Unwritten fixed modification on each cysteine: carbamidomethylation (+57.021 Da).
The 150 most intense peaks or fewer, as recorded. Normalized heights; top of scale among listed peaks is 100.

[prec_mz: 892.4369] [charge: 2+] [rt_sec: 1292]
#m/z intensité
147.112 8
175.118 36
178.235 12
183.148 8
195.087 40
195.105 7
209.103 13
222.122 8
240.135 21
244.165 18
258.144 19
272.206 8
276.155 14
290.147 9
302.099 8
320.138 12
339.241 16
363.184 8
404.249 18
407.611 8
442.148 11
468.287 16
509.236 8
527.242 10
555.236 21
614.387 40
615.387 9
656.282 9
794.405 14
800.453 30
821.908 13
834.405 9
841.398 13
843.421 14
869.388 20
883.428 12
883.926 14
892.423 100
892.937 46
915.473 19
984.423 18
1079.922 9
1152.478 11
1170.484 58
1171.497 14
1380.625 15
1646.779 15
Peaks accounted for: 147.112 y1, 276.155 y2, 404.249 y3, 614.387 y5, 800.453 y7, 915.473 y8, 1646.779 y15, 195.087 b2, 442.148 b4, 555.236 b5, 656.282 b6, 869.388 b8, 984.423 b9, 1170.484 b11, 1380.625 b13, 258.144 y2-H2O, 1152.478 b11-H2O, 527.242 a5, 841.398 a8, 883.428 prec-H2O 2+, 883.926 prec-NH3 2+, 302.099 int(N[Deamidated]GE), 339.241 int(PLK), 615.387 y5 M+1, 1171.497 b11 M+1
Peptide call: HGSCITNVN[Deamidated]GEPLKEK
Confidence: almost certain, 99%
Modifications: deamidation on N9
Monoisotopic mass: 1782.8570 Da
Precursor error: +1.2 ppm
Intensity explained: 54%
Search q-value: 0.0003

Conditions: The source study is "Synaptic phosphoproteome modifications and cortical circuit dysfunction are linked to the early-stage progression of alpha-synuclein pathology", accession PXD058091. The specimen is from Mus musculus. Experimental condition: strain: C57; material: sensorimotor cortex homogenate; treatment: alpha-synuclein preformed fibrils; time: 3 months post-injection; extract: phosphopeptide enrichment (PolyMAC). The sample was digested using trypsin. Measured on Orbitrap Fusion Lumos (HCD).